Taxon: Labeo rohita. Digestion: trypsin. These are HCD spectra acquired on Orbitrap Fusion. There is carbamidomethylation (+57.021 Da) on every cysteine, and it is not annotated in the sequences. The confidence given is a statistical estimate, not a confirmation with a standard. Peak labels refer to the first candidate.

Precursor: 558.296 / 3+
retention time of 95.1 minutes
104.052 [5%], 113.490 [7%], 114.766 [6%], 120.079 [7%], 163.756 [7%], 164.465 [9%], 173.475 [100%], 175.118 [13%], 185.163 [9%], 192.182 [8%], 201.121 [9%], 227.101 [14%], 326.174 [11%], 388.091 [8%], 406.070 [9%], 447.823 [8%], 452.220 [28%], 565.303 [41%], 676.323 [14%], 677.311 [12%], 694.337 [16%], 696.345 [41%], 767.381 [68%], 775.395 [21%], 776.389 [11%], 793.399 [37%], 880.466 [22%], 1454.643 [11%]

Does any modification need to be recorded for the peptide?
No modifications to list.

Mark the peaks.
175.118 is y1; 452.220 is y3; 696.345 is y5; 767.381 is y6; 880.466 is y7; 694.337 is b6; 793.399 is b7; 676.323 is b6-H2O; 677.311 is b6-NH3; 775.395 is b7-H2O; 227.101 is int(PE); 104.052 is immonium M

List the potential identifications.
QPELPEVIAMLNYR, 99%

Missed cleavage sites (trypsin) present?
Count: 0.

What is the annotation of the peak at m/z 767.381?
The peak at m/z 767.381 is the ion y6, which here means the last 6 residues (AMLNYR), charge 1+.